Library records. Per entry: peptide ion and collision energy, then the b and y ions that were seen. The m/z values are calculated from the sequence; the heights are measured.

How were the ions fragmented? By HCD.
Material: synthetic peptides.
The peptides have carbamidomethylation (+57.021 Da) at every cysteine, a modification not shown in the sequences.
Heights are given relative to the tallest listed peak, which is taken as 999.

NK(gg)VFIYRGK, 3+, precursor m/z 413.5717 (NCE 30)
147.113, 70 y1
204.134, 30 y2
262.153, 140 y4++
318.695, 120 y5++
357.188, 330 b2
358.708, 60 b5++
360.235, 50 y3
392.229, 340 y6++
441.763, 300 y7++
456.257, 160 b3
518.290, 70 b7++
523.299, 999 y4
562.832, 160 y8++
603.325, 80 b4
636.383, 939 y5
783.451, 849 y6
882.520, 210 y7

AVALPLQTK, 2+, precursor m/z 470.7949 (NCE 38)
147.113, 260 y1
171.113, 999 b2
242.150, 619 b3
248.160, 160 y2
293.682, 130 y5++
376.219, 260 y3
452.287, 40 b5
489.303, 150 y4
586.356, 869 y5
699.440, 100 y6
770.477, 120 y7

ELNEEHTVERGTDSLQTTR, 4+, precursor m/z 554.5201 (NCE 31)
175.119, 400 y1
377.214, 799 y3
505.273, 999 y4
534.273, 200 y14+++
632.318, 200 y11++
647.305, 200 b17+++
658.315, 999 y17+++
732.376, 599 y13++
800.906, 200 y14++

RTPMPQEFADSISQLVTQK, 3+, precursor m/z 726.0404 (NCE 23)
147.113, 104 y1
275.171, 83 y2
376.219, 958 y3
402.235, 83 y7++
420.705, 208 b7++
458.777, 62 y8++
475.287, 354 y4
486.249, 312 b4
494.239, 250 b8++
529.758, 375 b9++
587.271, 146 b10++
588.372, 166 y5
630.788, 375 b11++
687.330, 125 b12++
711.361, 83 b6
716.430, 208 y6
730.846, 146 b13++
794.875, 125 b14++
803.462, 999 y7
840.403, 250 b7
845.936, 83 y15++
851.417, 416 b15++
900.951, 458 b16++
916.546, 166 y8
951.475, 62 b17++
987.472, 83 b8
1003.578, 187 y9
1015.504, 42 b18++
1058.509, 83 b9
1118.605, 250 y10
1173.536, 62 b10
1189.642, 125 y11
1260.568, 83 b11
1336.711, 42 y12
1373.652, 42 b12

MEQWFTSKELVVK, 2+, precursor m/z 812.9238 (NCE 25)
147.113, 444 y1
246.181, 611 y2
261.090, 222 b2
389.149, 721 b3
458.334, 222 y4
575.228, 333 b4
584.261, 55 b9++
618.853, 166 y10++
640.803, 55 b10++
682.882, 999 y11++
722.297, 222 b5
747.404, 278 y12++
802.503, 333 y7
823.344, 55 b6
903.551, 611 y8
1050.619, 888 y9
1167.514, 166 b9
1236.699, 555 y10
1280.598, 222 b10
1379.666, 389 b11
1478.735, 166 b12